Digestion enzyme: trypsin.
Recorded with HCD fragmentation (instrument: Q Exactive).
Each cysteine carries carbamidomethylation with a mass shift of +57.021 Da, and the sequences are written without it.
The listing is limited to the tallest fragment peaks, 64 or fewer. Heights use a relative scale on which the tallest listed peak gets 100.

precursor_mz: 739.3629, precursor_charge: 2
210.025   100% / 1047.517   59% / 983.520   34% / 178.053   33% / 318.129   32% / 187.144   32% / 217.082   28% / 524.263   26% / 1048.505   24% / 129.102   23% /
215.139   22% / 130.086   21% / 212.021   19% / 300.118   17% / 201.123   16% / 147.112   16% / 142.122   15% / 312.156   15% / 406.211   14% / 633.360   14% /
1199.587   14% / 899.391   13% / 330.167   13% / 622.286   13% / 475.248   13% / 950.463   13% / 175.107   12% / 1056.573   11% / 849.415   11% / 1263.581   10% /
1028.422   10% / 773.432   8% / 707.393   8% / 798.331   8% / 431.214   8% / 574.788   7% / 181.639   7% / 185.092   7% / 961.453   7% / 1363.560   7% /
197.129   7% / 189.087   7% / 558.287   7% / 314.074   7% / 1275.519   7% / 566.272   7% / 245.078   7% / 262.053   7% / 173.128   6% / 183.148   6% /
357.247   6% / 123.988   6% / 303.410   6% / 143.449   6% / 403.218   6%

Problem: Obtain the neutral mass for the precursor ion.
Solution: 1476.711 Da, i.e. (m/z − 1.00728) × 2.

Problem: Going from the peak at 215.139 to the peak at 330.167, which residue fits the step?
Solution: The step is 115.028; aspartate (D) has residue mass 115.027 and matches it.

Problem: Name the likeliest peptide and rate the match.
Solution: ITDTPTNIM[Oxidation]NVDK, 0.99

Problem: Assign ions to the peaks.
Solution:
y1-H2O 129.102
y1-NH3 130.086
y1 147.112
a2 187.144
b2-H2O 197.129
b2 215.139
internal TDT-H2O 300.118
b3-H2O 312.156
internal TDT 318.129
b3 330.167
a4 403.218
b4 431.214
y4 475.248
y9++ 524.263
y5-CH4SO 558.287
y10-NH3++ 566.272
y10++ 574.788
y5 622.286
y7 849.415
y8 950.463
y9-CH4SO 983.520
y9 1047.517
y11-CH4SO 1199.587
y11 1263.581

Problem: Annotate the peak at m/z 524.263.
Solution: m/z 524.263 = y9++; the last 9 residues (PTNIMNVDK), charge 2+.

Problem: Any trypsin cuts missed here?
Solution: It has none.

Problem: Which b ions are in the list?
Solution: b2, b3 and b4.